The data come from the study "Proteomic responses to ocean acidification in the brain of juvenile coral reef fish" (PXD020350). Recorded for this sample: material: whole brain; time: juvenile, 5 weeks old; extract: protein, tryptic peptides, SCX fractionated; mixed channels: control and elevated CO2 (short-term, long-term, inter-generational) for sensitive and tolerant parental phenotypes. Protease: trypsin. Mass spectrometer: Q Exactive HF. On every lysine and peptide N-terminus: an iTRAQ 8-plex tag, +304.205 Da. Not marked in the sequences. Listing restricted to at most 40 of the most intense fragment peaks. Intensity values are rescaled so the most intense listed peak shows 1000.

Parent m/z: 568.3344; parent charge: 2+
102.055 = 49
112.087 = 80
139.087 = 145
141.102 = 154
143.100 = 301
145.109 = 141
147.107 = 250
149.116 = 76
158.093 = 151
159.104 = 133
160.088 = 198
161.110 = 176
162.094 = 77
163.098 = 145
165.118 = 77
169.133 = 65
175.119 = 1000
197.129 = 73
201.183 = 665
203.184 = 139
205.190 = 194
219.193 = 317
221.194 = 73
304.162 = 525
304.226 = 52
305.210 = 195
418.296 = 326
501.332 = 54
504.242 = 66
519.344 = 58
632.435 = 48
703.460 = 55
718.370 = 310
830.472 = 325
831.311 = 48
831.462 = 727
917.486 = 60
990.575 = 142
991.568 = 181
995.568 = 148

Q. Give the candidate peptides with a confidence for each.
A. LTIAEER 0.99

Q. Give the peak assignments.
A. immonium E = 102.055; immonium R-NH3 = 112.087; y1-NH3 = 158.093; y1 = 175.119; y2 = 304.162; cleaved tag = 305.210; b1 = 418.296; b2-H2O = 501.332; y4 = 504.242; b2 = 519.344; b3 = 632.435; b4 = 703.460; y6 = 718.370